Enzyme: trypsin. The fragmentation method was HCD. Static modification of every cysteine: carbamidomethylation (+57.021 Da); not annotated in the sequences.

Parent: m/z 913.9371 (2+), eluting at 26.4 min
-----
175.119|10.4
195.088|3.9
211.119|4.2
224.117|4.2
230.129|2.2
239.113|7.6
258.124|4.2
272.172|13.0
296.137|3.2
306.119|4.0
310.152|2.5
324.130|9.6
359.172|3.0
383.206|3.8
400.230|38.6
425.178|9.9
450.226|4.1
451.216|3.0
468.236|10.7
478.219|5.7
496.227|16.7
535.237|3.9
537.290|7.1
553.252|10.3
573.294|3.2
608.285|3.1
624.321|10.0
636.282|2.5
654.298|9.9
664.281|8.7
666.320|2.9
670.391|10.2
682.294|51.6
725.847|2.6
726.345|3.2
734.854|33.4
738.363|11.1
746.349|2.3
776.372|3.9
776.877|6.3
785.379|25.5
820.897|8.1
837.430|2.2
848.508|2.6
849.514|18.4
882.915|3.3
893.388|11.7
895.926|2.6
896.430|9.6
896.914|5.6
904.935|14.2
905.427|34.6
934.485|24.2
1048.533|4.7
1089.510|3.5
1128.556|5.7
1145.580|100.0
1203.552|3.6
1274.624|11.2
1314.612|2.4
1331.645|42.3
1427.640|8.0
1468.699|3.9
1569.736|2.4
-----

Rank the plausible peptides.
WATHGEPNPVNSHPQR, near certain, 99%

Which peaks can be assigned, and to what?
y1	175.119
internal HG	195.088
internal TH-CO	211.119
a2	230.129
internal TH	239.113
b2	258.124
internal THG	296.137
internal HGE-H2O	306.119
internal ATH	310.152
internal HGE	324.130
b3	359.172
y3-NH3	383.206
y3	400.230
internal THGE	425.178
a4	468.236
b4-H2O	478.219
b4	496.227
b5-H2O	535.237
y4	537.290
b5	553.252
y10++	573.294
y5	624.321
a6	654.298
b6-H2O	664.281
y12++	666.320
b6	682.294
y13-H2O++	725.847
y13-NH3++	726.345
y13++	734.854
y6	738.363
y14-H2O++	776.372
y14-H2O++ M+1	776.877
y14++	785.379
y15++	820.897
y7	837.430
b8	893.388
parent-H2O++	904.935
parent-NH3++	905.427
y8	934.485
y9	1048.533
b10	1089.510
y10-NH3	1128.556
y10	1145.580
b11	1203.552
y11	1274.624
y12-NH3	1314.612
y12	1331.645
b13	1427.640
y13	1468.699

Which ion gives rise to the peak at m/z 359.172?
Ion: b3. m/z: 359.172. Corresponds to the first 3 residues (WAT), charge 1+.

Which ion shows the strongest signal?
mz=1145.580; ion=y10; description=the last 10 residues (PNPVNSHPQR), charge 1+

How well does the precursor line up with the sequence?
The theoretical value, m/z 913.9377, yields a relative error of -0.6 ppm.